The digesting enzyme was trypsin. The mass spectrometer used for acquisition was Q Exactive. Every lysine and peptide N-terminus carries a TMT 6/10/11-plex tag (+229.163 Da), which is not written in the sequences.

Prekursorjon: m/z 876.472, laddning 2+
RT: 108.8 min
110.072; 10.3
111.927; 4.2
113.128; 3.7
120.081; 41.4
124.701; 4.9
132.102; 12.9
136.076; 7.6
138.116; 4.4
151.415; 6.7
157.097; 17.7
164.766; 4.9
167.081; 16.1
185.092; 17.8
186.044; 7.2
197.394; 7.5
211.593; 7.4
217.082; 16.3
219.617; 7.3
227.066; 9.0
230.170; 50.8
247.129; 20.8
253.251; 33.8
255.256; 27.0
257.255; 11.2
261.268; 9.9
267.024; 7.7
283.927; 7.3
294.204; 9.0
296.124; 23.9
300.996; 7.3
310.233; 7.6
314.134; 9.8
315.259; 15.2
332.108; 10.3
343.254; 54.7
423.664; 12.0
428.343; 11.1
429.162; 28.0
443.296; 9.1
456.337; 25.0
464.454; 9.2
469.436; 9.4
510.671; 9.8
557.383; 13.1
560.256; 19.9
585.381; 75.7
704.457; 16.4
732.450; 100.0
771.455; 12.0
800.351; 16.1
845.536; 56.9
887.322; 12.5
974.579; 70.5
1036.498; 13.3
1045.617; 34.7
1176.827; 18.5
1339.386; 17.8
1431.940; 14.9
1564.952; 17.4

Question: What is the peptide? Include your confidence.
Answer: IIEFLEAFPSEDL, high, 99%

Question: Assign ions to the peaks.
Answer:
120.081 → imm. F
132.102 → y1
157.097 → PS-CO internal
167.081 → PS-H2O internal
185.092 → PS internal
217.082 → SE internal
230.170 → whole tag
247.129 → y2
296.124 → PSE-H2O internal
314.134 → PSE internal
315.259 → a1
332.108 → SED internal
343.254 → b1
428.343 → a2
429.162 → PSED internal
456.337 → b2
557.383 → a3
560.256 → y5
585.381 → b3
704.457 → a4
732.450 → b4
845.536 → b5
974.579 → b6
1045.617 → b7

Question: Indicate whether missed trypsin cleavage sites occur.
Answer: Zero missed sites.

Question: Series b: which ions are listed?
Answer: b1, b2, b3, b4, b5, b6 and b7.